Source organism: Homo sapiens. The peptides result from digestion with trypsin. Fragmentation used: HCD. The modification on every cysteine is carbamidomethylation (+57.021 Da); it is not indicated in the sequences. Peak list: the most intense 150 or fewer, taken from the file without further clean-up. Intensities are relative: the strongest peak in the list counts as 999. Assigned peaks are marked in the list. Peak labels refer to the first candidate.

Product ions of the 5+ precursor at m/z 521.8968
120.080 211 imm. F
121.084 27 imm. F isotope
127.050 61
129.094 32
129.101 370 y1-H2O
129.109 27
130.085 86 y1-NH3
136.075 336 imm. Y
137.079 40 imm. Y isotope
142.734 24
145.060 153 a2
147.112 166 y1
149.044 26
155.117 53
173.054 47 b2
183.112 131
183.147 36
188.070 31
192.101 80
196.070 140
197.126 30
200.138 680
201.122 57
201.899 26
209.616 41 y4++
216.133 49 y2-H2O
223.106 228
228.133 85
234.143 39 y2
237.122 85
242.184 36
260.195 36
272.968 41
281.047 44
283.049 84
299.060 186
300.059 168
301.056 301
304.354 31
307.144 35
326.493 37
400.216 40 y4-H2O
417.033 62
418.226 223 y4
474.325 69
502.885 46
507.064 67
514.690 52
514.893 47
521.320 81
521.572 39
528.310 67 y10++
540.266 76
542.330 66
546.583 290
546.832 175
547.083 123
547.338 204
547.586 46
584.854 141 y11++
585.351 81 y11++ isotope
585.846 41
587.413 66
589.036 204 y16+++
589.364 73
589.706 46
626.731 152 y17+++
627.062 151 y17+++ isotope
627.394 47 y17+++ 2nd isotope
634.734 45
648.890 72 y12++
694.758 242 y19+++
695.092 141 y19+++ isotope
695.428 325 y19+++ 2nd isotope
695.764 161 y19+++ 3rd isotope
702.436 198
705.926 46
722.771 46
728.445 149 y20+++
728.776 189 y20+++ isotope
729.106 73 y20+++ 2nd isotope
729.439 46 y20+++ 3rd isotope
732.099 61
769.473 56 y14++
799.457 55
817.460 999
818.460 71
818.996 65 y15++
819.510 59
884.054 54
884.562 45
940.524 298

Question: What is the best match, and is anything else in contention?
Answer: DGSYTGFIKVQLKLVRPVSVPSSK, 0.99

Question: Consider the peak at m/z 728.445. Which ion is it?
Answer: The ion y20+++ gives the peak at m/z 728.445; it corresponds to the last 20 residues (TGFIKVQLKLVRPVSVPSSK), charge 3+.